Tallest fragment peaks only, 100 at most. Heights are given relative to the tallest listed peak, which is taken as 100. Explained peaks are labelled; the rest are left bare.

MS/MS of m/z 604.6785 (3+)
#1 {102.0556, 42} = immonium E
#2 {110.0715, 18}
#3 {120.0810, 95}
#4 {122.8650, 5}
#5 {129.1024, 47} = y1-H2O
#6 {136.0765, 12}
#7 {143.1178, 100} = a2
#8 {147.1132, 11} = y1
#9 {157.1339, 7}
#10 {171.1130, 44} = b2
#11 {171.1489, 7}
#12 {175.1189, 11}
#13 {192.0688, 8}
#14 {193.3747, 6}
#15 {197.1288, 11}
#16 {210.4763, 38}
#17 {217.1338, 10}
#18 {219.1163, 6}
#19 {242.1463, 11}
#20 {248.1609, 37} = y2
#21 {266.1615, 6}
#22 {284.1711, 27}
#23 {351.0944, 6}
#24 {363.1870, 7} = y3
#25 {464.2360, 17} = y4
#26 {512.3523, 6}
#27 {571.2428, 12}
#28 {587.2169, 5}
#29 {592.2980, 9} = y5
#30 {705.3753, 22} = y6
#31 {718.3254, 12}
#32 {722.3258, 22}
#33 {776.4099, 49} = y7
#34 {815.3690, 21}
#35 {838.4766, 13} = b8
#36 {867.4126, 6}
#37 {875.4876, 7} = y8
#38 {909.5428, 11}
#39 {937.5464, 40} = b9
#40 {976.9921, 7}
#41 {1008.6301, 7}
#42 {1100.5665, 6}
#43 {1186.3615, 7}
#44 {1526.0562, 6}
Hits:
1) GIVVREPSVVALQTDTK (99%)
Modifications: none
Theoretical neutral mass: 1811.0153 Da
Precursor mass error: -0.9 ppm
Matched intensity: 52%
Cleavages seen: 10 of 16
From protein: Cell shape-determining protein MreB (mreB, Q01465)
Residues: 26-42
Neutral mass: 1811.014 Da
Order not fixed by the main ion series: G1-I2, V3-S8

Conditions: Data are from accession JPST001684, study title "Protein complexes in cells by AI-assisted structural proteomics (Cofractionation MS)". Source organism: Bacillus subtilis subsp. subtilis str. 168. The sample: strain: 168. Peptides were generated by digestion with trypsin. These spectra were measured on Q Exactive.